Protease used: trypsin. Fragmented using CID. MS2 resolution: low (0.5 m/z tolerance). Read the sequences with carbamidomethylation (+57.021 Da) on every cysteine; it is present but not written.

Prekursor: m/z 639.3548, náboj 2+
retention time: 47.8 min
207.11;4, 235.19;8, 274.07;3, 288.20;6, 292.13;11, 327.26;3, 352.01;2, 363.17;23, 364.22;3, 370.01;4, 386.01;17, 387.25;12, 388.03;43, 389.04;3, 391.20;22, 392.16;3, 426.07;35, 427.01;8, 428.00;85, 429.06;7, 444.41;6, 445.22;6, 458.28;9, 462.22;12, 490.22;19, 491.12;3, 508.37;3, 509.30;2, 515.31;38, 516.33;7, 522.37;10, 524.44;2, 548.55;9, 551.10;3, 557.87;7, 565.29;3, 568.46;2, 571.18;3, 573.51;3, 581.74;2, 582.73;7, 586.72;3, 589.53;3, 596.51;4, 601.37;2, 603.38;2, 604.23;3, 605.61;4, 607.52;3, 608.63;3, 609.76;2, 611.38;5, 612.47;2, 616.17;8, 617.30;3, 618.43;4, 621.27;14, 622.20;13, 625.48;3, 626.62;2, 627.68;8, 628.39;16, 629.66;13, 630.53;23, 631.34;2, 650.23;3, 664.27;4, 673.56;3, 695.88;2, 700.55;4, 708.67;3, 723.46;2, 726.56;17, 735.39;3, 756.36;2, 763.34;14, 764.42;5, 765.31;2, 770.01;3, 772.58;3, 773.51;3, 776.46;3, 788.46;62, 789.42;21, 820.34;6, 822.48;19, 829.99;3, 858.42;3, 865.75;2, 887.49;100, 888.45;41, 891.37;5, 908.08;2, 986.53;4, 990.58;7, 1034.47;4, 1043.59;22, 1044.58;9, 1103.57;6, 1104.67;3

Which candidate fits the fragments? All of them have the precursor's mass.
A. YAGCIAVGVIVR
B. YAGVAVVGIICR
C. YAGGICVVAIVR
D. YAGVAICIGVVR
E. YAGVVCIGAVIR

Answer: E, YAGVVCIGAVIR.

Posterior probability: 0.99
Assignments: {"887.49": "y8", "788.46": "y7", "888.45": "y8 13C", "515.31": "y5", "363.17": "a4", "630.53": "prec-18^2", "1043.59": "y10", "391.20": "b4", "789.42": "y7 13C", "490.22": "b5", "628.39": "y6", "763.34": "b7", "462.22": "a5", "387.25": "y3", "292.13": "b3", "522.37": "y10^2", "458.28": "y4", "1044.58": "y10 13C", "235.19": "b2", "516.33": "y5 13C", "990.58": "b10", "820.34": "b8", "1103.57": "b11", "288.20": "y2", "764.42": "b7 13C", "891.37": "b9", "611.38": "y6-17", "207.11": "a2", "986.53": "y9", "650.23": "b6", "735.39": "a7", "392.16": "b4 13C", "1104.67": "b11 13C", "491.12": "b5 13C", "274.07": "b3-18", "612.47": "y6-17 13C"}